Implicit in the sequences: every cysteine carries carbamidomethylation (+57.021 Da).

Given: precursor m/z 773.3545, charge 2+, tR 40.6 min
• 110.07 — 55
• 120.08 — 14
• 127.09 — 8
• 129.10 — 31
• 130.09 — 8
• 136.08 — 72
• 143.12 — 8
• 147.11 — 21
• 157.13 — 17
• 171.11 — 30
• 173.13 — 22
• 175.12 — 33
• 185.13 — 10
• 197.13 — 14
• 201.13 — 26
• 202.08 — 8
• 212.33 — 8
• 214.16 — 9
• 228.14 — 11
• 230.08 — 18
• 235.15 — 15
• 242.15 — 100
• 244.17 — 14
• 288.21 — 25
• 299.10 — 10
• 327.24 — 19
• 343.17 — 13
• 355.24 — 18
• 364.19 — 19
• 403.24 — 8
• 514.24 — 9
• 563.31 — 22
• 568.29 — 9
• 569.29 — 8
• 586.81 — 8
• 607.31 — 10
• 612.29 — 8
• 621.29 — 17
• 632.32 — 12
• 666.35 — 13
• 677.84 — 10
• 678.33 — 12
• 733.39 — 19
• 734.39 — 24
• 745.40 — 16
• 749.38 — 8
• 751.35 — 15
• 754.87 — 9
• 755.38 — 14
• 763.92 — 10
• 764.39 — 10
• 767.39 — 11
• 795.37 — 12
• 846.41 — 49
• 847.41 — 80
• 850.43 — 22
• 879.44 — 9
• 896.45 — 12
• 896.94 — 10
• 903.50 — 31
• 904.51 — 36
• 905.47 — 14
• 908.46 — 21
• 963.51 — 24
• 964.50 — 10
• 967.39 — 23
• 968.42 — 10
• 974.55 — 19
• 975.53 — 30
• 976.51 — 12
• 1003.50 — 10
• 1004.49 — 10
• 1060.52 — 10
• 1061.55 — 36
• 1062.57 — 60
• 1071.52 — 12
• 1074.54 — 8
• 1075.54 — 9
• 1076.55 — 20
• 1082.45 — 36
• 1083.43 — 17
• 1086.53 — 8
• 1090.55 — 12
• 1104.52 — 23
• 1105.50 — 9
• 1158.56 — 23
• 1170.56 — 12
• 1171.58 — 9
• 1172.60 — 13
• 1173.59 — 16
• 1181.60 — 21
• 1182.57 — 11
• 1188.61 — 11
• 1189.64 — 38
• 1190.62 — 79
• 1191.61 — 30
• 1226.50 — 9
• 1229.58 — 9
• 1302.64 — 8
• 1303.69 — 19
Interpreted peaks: 136.08 = Y immonium; 175.12 = y1; 202.08 = a2; 230.08 = b2; 299.10 = b3-H2O; 364.19 = y6-H2O 2+; 403.24 = y3; 745.40 = y6; 908.46 = y7; 1071.52 = y8; 1158.56 = y9; 1229.58 = y10
Proposed peptide: NDSASYYLNDLDR
ID confidence: 90%
Mods: none | Elemental formula: C65H96N18O26 | Calculated monoisotopic mass: 1544.6743 Da | Precursor mass error: +13.0 ppm | Matched intensity: 13% | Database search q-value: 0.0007 | Source protein: Guanine nucleotide-binding protein G(i) subunit alpha-3 (GNAI3, P08754) | Neutral mass: 1544.694 Da | Specificity: one end was not made by the enzyme | Residues whose order the peaks leave open: N1-D2, L8-D10, L11-D12

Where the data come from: Material from Homo sapiens was analysed. Proteins were cut into peptides with trypsin. Data were collected with HCD fragmentation on Q Exactive.